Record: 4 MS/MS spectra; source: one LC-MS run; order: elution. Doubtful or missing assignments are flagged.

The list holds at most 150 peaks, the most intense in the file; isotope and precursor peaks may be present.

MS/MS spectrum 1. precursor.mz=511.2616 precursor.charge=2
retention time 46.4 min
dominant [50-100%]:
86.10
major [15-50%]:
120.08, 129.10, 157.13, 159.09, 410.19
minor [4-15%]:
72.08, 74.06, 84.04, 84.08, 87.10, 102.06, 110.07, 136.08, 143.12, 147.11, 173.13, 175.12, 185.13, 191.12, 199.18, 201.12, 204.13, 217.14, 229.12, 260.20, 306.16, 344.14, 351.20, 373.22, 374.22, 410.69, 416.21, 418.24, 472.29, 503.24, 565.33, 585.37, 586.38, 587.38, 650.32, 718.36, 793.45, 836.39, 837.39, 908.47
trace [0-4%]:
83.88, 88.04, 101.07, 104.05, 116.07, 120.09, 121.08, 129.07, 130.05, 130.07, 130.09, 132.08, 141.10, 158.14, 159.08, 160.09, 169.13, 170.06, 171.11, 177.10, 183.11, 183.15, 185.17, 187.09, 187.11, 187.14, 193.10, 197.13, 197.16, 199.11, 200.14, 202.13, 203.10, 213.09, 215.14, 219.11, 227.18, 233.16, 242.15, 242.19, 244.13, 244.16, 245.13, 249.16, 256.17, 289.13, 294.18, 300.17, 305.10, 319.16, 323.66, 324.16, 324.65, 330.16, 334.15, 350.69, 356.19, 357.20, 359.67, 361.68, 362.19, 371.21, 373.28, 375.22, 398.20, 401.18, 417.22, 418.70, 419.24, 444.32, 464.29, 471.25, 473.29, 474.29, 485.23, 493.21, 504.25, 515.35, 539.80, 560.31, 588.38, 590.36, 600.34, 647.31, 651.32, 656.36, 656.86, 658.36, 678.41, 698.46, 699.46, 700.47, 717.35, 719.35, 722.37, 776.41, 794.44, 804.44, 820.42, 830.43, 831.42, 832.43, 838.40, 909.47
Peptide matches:
1) ALWFSPDGK at M+1 (near certain, 99%)
PTMs: none; Matched intensity: 52%; Bond coverage: 7 of 8; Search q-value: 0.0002; Species: Psylliodes chrysocephalus; Precursor neutral mass: 1020.509 Da (M+1 peak)
Annotated peaks: 84.08 = immonium K-NH3; 86.10 = immonium L/I; 87.10 = immonium L/I 13C; 88.04 = immonium D; 120.08 = immonium F; 121.08 = immonium F 13C; 129.10 = y1-H2O; 130.09 = y1-NH3; 147.11 = y1; 157.13 = a2; 158.14 = a2 13C; 159.09 = immonium W; 160.09 = immonium W 13C; 185.13 = b2; 204.13 = y2; 213.09 = int PD; 300.17 = int LW; 306.16 = int WF-CO; 319.16 = y3; 334.15 = int WF; 371.21 = b3; 398.20 = y4-H2O; 410.19 = y7-NH3^2; 410.69 = y7-NH3^2 13C; 416.21 = y4; 417.22 = y4 13C; 418.70 = y7^2; 485.23 = y5-H2O; 503.24 = y5; 650.32 = y6; 651.32 = y6 13C; 836.39 = y7; 837.39 = y7 13C; 838.40 = y7 13C2

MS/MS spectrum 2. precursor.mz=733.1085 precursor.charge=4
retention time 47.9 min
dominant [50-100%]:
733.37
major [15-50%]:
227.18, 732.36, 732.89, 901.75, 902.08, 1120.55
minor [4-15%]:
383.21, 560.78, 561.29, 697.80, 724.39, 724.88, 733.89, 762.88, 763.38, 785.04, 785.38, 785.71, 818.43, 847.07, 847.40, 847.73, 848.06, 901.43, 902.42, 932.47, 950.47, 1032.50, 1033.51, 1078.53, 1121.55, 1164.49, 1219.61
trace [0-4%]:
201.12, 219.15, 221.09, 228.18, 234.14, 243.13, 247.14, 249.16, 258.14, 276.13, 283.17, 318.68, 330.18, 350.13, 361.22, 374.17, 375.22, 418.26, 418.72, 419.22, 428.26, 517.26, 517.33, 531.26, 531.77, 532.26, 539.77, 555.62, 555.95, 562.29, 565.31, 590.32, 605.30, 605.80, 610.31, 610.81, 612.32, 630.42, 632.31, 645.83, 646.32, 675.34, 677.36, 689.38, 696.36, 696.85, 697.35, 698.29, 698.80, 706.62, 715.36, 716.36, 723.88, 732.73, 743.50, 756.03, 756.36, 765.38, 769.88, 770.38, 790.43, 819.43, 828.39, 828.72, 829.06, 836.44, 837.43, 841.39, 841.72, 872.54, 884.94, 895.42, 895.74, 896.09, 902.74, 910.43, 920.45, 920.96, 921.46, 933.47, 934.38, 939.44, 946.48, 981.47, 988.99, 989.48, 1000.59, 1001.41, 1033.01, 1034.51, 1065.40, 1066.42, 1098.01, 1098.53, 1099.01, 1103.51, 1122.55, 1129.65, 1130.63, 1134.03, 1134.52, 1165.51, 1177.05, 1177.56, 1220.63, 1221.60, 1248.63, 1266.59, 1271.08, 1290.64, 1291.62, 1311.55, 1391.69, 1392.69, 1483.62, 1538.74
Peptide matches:
1) LLYGESAMSHAMVFTAVSTNEKGEVEK at M+1 (near certain, 99%)
PTMs: none; Matched intensity: 44%; Bond coverage: 20 of 26; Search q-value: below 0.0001; Species: Psylliodes chrysocephalus; Precursor neutral mass: 2928.405 Da (M+1 peak)
Annotated peaks: 219.15 = int VF-CO; 221.09 = int YG; 227.18 = b2; 228.18 = b2 13C; 247.14 = int VF; 258.14 = y2-H2O; 350.13 = int YGE; 375.22 = y3; 517.26 = y9^2; 560.78 = y10^2; 561.29 = y5; 562.29 = y5 13C; 610.31 = y11^2; 610.81 = y11^2 13C; 645.83 = y12^2; 689.38 = y6; 696.36 = y13^2; 716.36 = b7-H2O; 756.03 = y21^3; 769.88 = y14^2; 770.38 = y14^2 13C; 785.04 = y22^3; 785.38 = y22^3 13C; 785.71 = y22^3 13C2; 818.43 = y7; 819.43 = y7 13C; 847.07 = y24^3; 847.40 = y24^3 13C; 847.73 = y24^3 13C2; 848.06 = y24^3 13C3; 884.94 = y16^2; 901.43 = y25^3; 901.75 = y25^3 13C; 902.08 = y25^3 13C2; 902.42 = y25^3 13C3; 920.45 = y17^2; 920.96 = y17^2 13C; 921.46 = y17^2 13C2; 932.47 = y8; 933.47 = y8 13C; 939.44 = b18-H2O^2; 988.99 = y18^2; 1032.50 = y19^2; 1033.01 = y19^2 13C; 1033.51 = y9; 1034.51 = y9 13C; 1098.01 = y20^2; 1103.51 = y10-NH3; 1120.55 = y10; 1121.55 = y10 13C; 1122.55 = y10 13C2; 1177.05 = y22^2; 1177.56 = y22^2 13C; 1219.61 = y11; 1220.63 = y11 13C; 1290.64 = y12; 1391.69 = y13; 1392.69 = y13 13C; 1538.74 = y14

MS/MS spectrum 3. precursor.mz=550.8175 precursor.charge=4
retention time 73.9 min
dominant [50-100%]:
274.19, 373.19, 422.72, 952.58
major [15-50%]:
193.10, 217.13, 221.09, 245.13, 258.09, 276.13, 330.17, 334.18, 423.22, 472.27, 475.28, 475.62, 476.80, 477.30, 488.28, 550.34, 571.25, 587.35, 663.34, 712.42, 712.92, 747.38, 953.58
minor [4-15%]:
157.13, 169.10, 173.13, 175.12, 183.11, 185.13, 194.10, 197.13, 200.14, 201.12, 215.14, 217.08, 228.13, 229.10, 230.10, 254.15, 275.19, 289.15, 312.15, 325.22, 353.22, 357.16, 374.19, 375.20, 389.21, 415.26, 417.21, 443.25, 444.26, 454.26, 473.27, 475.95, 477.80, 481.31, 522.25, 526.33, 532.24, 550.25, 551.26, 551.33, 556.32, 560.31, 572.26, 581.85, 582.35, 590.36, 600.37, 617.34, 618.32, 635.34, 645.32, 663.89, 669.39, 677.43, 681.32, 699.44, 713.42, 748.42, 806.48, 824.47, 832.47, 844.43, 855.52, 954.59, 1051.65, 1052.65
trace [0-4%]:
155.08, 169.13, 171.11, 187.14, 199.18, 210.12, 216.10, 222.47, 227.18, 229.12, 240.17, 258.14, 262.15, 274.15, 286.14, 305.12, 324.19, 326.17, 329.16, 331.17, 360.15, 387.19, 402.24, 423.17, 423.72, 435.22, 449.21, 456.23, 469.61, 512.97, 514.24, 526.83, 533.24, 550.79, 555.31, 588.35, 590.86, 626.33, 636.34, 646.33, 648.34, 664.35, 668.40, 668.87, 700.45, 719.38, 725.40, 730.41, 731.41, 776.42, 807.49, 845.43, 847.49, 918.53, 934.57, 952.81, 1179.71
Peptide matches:
1) GYLTDIIPFQVPGVVKPVEK at M+1 (near certain, 99%)
PTMs: none; Matched intensity: 47%; Bond coverage: 12 of 19; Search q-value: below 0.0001; Species: Psylliodes chrysocephalus; Precursor neutral mass: 2199.241 Da (M+1 peak)
Annotated peaks: 193.10 = a2; 194.10 = a2 13C; 221.09 = b2; 254.15 = int VPG; 258.14 = y2-H2O; 312.15 = int LTD-H2O; 325.22 = int VKP; 326.17 = int PVE; 330.17 = int LTD; 331.17 = int LTD 13C; 334.18 = b3; 353.22 = int VPGV; 373.19 = int PFQ; 374.19 = int PFQ 13C; 375.20 = int FQV; 417.21 = b4-H2O; 435.22 = b4; 443.25 = int LTDI; 454.26 = y4-H2O; 475.28 = y13^3; 475.62 = y13^3 13C; 475.95 = y13^3 13C2; 476.80 = y9^2; 477.30 = y9^2 13C; 477.80 = y9^2 13C2; 481.31 = int PGVVK; 512.97 = y14^3; 526.33 = y10^2; 532.24 = b5-H2O; 533.24 = b5-H2O 13C; 581.85 = y11-NH3^2; 582.35 = y11-NH3^2 13C; 590.36 = y11^2; 600.37 = y5; 626.33 = int PFQVPG; 635.34 = a6; 636.34 = a6 13C; 645.32 = b6-H2O; 646.33 = b6-H2O 13C; 663.34 = b6; 663.89 = y12^2; 699.44 = y6; 712.42 = y13^2; 712.92 = y13^2 13C; 713.42 = y13^2 13C2; 776.42 = b7; 855.52 = y8; 934.57 = y9-H2O; 952.58 = y9; 953.58 = y9 13C; 954.59 = y9 13C2; 1051.65 = y10; 1052.65 = y10 13C; 1179.71 = y11

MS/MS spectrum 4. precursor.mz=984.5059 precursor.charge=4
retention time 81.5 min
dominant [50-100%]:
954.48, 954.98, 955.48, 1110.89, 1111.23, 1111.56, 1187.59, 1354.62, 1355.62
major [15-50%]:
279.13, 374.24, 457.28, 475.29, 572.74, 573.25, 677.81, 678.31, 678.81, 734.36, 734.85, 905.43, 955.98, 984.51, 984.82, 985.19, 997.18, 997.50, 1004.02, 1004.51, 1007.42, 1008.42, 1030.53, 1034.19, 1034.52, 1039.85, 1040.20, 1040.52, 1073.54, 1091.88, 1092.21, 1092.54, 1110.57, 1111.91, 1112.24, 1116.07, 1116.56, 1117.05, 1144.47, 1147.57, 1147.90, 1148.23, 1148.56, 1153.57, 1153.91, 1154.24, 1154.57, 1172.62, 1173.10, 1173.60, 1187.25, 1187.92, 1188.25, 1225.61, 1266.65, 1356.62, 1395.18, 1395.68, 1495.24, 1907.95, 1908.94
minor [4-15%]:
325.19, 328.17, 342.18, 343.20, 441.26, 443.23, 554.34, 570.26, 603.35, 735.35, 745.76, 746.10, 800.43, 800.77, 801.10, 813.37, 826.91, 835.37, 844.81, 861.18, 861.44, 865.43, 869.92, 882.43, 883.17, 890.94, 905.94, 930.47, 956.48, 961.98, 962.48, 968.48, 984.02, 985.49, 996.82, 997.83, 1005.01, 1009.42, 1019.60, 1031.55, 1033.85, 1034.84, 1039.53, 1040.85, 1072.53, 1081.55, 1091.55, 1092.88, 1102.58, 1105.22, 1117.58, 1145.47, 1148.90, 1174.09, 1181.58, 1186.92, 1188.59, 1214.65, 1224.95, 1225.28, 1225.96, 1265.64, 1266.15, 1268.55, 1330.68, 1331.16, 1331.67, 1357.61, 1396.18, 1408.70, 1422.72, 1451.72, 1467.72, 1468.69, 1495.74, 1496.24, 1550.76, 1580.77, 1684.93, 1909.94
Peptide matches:
1) LFITQGGVQSLEESVISHVPMVILPIHGDQESNAMR at M+3 (toss-up, 60%)
2) LFITQGGVQ(+0.98)SLEESVISHVPMVILPIHGDQESNAMR at M+2 (toss-up, 40%)
A deamidated peptide is hard to tell from a heavier isotope of the unmodified one.
Species: Psylliodes chrysocephalus; Precursor neutral mass: 3933.994 Da (M+3 peak)
Annotated peaks (first sequence): 325.19 = int ITQ-H2O; 328.17 = int VPM; 342.18 = int QGGV; 343.20 = int ITQ; 374.24 = b3; 457.28 = b4-H2O; 475.29 = b4; 554.34 = int PMVIL; 572.74 = y10^2; 573.25 = y10^2 13C; 603.35 = b5; 677.81 = y12^2; 678.31 = y12^2 13C; 678.81 = y12^2 13C2; 734.36 = y13^2; 734.85 = y13^2 13C; 735.35 = y13^2 13C2; 835.37 = y7; 954.48 = y17^2; 954.98 = y17^2 13C; 955.48 = y17^2 13C2; 955.98 = y17^2 13C3; 996.82 = y27^3; 1004.02 = y18^2; 1004.51 = y18^2 13C; 1005.01 = y18^2 13C2; 1007.42 = y9; 1008.42 = y9 13C; 1009.42 = y9 13C2; 1039.53 = y28^3; 1072.53 = y19^2; 1091.55 = y30^3; 1091.88 = y30^3 13C; 1092.21 = y30^3 13C2; 1092.54 = y30^3 13C3; 1110.57 = y31^3; 1110.89 = y31^3 13C; 1111.23 = y31^3 13C2; 1111.56 = y31^3 13C3; 1116.07 = y20^2; 1116.56 = y20^2 13C; 1117.05 = y20^2 13C2; 1144.47 = y10; 1145.47 = y10 13C; 1172.62 = y21^2; 1186.92 = y33^3; 1187.25 = y33^3 13C; 1187.59 = y33^3 13C2; 1187.92 = y33^3 13C3; 1265.64 = y23^2; 1266.15 = y23^2 13C; 1266.65 = y23^2 13C2; 1354.62 = y12; 1355.62 = y12 13C; 1356.62 = y12 13C2; 1467.72 = y13; 1580.77 = y14; 1907.95 = y17; 1908.94 = y17 13C; 1909.94 = y17 13C2

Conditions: The biological source of the sample is Psylliodes chrysocephalus. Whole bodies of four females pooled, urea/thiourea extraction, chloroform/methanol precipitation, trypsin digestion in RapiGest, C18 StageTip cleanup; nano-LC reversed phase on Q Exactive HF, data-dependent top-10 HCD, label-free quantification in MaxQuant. The sample: material: whole body, adult females (pool of 4). The enzyme used for digestion was trypsin. Fragment ions were generated by HCD.